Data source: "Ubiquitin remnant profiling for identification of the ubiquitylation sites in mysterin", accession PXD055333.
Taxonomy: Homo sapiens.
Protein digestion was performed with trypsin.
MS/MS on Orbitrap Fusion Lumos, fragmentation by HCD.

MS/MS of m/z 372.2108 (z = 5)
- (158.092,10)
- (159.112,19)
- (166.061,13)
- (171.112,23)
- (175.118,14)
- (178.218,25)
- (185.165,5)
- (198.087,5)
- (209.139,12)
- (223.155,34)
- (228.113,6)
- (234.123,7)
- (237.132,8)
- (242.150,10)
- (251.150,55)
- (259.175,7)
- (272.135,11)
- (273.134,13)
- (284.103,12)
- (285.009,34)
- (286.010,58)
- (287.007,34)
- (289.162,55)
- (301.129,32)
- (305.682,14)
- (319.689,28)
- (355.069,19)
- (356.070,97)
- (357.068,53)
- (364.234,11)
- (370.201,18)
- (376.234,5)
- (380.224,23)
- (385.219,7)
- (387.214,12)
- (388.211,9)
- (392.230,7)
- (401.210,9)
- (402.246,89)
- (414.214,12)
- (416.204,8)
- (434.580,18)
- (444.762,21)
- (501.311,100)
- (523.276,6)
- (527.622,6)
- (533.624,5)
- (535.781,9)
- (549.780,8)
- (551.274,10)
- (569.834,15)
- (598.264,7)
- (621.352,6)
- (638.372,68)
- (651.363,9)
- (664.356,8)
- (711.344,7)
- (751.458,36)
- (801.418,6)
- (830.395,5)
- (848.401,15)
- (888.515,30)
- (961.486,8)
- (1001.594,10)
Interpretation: LGAQSVYHLHIHVLGGR - firm, 99%
Mods: none | Precursor mass error: +0.4 ppm | Bond coverage: 12 of 16 | From protein: Adenosine 5'-monophosphoramidase HINT2 (HINT2, Q9BX68) | Species: Homo sapiens | Neutral mass: 1856.018 Da
Ions assigned:
175.12,y1
289.16,y3
402.25,y4
501.31,y5
638.37,y6
319.69,y6 2+
751.46,y7
376.23,y7 2+
888.52,y8
444.76,y8 2+
1001.59,y9
569.83,y10 2+
380.22,y10 3+
651.36,y11 2+
434.58,y11 3+
171.11,b2
242.15,b3
158.09,y1-NH3
272.14,y3-NH3
385.22,y4-NH3
621.35,y6-NH3
209.14,internal HV-CO
223.16,internal HL-CO
237.13,internal HV
251.15,internal HL
273.13,internal YH-CO
301.13,internal YH
364.23,internal LHI
388.21,internal HLH
414.21,internal YHL
551.27,internal YHLH